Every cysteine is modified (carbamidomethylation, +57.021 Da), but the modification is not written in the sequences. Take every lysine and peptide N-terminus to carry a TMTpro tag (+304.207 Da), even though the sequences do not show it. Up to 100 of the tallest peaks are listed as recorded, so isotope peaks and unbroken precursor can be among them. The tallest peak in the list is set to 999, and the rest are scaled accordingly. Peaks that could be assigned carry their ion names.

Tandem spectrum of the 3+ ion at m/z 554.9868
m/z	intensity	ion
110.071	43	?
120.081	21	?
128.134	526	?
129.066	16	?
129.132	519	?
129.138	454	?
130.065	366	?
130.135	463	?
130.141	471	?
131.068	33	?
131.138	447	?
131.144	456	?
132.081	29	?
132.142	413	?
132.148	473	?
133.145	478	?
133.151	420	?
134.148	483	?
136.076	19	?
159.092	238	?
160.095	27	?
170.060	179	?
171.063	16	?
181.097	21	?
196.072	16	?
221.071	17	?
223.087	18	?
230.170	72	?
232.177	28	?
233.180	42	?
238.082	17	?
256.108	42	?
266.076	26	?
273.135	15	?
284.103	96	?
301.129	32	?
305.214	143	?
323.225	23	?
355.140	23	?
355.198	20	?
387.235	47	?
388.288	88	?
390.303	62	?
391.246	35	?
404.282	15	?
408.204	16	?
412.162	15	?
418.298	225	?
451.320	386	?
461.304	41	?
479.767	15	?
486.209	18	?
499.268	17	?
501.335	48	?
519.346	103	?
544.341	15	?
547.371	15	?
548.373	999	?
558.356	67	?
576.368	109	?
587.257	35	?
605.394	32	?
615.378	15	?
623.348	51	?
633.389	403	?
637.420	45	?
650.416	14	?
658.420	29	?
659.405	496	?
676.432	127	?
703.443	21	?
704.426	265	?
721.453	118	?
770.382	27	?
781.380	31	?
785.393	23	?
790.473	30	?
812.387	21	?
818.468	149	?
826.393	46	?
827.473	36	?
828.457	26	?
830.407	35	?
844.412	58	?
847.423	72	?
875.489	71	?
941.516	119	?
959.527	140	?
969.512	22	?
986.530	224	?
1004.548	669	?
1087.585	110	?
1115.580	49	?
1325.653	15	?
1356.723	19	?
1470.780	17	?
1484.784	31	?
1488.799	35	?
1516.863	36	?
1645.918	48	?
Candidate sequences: none found
Precursor neutral mass: 1661.939 Da

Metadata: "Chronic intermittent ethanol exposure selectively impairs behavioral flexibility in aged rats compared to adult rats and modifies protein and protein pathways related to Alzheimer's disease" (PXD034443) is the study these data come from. Sample species: Rattus norvegicus. Sample details: material: hippocampus; time: aged (70 weeks old at start); tmt mix: ethanol gavage and water gavage rats; fraction: 15. The proteins were cleaved with trypsin. The peptides were measured on Q Exactive HF.